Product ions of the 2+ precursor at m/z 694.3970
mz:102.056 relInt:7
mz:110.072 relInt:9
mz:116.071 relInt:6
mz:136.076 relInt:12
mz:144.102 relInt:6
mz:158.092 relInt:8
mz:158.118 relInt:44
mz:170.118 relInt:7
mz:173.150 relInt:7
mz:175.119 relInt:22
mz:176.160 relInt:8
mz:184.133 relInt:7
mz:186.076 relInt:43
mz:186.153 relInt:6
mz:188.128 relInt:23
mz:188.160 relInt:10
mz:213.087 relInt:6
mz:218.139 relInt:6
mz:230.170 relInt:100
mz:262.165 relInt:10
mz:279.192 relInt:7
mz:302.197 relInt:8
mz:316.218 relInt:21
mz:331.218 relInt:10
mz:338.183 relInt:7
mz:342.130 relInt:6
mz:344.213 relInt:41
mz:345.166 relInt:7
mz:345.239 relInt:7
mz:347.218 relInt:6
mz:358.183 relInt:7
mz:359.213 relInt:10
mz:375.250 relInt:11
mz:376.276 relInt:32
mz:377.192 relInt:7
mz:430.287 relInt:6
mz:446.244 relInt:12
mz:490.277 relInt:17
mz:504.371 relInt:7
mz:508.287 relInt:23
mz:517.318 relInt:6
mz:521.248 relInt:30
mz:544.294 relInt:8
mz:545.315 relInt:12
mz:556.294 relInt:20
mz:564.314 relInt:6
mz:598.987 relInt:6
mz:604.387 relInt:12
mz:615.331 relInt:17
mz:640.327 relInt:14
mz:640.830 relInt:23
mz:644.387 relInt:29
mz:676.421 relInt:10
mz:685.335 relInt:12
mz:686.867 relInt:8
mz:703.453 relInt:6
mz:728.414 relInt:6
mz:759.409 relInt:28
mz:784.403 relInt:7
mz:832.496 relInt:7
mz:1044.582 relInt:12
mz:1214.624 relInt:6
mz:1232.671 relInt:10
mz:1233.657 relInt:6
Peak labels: immonium E (102.056), tag ion (230.170), a1 (316.218), b1 (344.213), y1 (376.276), b3 (556.294), y2 (604.387), b4 (685.335), y3 (703.453), b5 (784.403), y4 (832.496), y6 (1044.582)
Proposed peptide: [TMT6plex]-NPDEVK[Succinyl]K[TMT6plex]
Estimated probability: 0.90
Mods: a TMT 6/10/11-plex tag on the N-terminus, succinylation on K6 and a TMT 6/10/11-plex tag on K7 | Chemical formula: C55[13C]8H104N12[15N]2O20 | Calculated monoisotopic mass: 1386.7760 Da | Precursor mass error: +2.5 ppm | Share of listed intensity explained: 31% | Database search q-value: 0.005 | Taxon: Mus musculus | Neutral mass: 1386.779 Da | Order not shown by the fragments: P2-D3

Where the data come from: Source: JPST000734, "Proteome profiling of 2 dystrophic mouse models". The sample was taken from Mus musculus. Sample conditions: strain: C57BL/6 background; material: tibialis anterior muscle; health: mixed: healthy and Duchenne muscular dystrophy models; time: 80 weeks of age; multiplexed genotypes: wild type, mdx, mdx52 (3 mice each); fraction: IEF fraction 33. The enzyme used for digestion was trypsin. The mass spectrometer used was Q Exactive, with HCD as the fragmentation method.